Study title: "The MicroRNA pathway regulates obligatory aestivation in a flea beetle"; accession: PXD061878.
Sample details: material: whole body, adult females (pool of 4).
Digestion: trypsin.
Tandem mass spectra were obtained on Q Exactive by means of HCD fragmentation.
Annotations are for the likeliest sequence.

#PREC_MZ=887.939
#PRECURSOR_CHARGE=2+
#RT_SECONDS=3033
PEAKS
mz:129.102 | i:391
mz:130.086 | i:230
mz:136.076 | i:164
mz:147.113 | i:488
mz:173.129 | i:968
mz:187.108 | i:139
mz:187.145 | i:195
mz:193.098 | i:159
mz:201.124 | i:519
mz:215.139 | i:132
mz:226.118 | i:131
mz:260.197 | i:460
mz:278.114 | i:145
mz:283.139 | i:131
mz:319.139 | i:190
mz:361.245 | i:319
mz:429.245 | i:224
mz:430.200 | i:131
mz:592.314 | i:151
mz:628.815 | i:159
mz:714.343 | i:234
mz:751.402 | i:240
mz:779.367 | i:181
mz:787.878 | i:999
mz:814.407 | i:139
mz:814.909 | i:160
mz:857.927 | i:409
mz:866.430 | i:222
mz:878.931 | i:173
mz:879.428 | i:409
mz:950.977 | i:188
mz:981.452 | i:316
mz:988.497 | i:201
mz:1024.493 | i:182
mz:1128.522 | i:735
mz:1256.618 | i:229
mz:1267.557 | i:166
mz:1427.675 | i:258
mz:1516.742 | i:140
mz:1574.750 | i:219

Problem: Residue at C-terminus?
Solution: Lysine, i.e. K.

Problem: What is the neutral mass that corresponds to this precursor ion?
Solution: First m/z − 1.00728, then × 2: 1773.863 Da.

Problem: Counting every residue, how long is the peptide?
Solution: It has 15 residues.

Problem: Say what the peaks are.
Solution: y1+ 147.113, y2+ 260.197, y3+ 361.245, y6+ 751.402, y7+ 866.430, y8+ 981.452, y9+ 1128.522, y10+ 1256.618, y10++ 628.815, y12+ 1427.675, y12++ 714.343, y13+ 1574.750, y13++ 787.878, b2+ 201.124, b11+ 1267.557, y1-H2O+ 129.102, y1-NH3+ 130.086, y13-NH3++ 779.367, a2+ 173.129, precursor-H2O++ 878.931, precursor-NH3++ 879.428, internal-TL-CO 187.145, internal-TL 215.139, internal-FGN 319.139

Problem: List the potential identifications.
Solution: SIFGNKFDDENFTLK (99%)